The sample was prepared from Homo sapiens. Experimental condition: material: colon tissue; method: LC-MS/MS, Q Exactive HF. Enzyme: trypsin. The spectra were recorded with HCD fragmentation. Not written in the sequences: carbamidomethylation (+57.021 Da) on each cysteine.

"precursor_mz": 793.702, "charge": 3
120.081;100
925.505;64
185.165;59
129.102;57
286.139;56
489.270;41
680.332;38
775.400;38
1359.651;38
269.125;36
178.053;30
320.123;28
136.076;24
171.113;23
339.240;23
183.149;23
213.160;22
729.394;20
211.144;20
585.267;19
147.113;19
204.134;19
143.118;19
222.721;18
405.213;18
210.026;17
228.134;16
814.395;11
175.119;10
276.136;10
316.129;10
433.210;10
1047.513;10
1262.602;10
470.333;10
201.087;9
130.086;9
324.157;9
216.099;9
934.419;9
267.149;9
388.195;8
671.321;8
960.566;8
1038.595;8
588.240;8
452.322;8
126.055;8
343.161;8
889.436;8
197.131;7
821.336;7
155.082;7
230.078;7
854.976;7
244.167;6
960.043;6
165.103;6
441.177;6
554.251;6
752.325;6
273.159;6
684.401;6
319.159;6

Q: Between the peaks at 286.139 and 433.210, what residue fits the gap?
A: The interval measures 147.071 and matches phenylalanine (F), residue mass 147.068.

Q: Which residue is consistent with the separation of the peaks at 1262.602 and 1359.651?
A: For a gap of 97.049, the match is proline (P), with residue mass 97.053.

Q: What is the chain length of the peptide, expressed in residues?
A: A total of 23 residues.

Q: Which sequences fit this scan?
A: {"LGDFFGDPGNPPEFNPSGSKDGK": 0.99}

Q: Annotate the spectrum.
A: F immonium 120.081, y1-H2O 129.102, y1-NH3 130.086, a2 143.118, y1 147.113, b2 171.113, y2 204.134, int(PGN) 269.125, b3 286.139, y3 319.159, int(GDF) 320.123, int(PPE) 324.157, y8 2+ 388.195, a4 405.213, b4 433.210, int(PPEFN) 585.267, y13-H2O 2+ 671.321, y13 2+ 680.332, b7 752.325, y8 775.400, y16 2+ 814.395, y9 889.436, y12 1262.602, y13 1359.651

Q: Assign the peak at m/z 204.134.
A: The identity of the m/z 204.134 peak is y2: the last 2 residues (GK), charge 1+.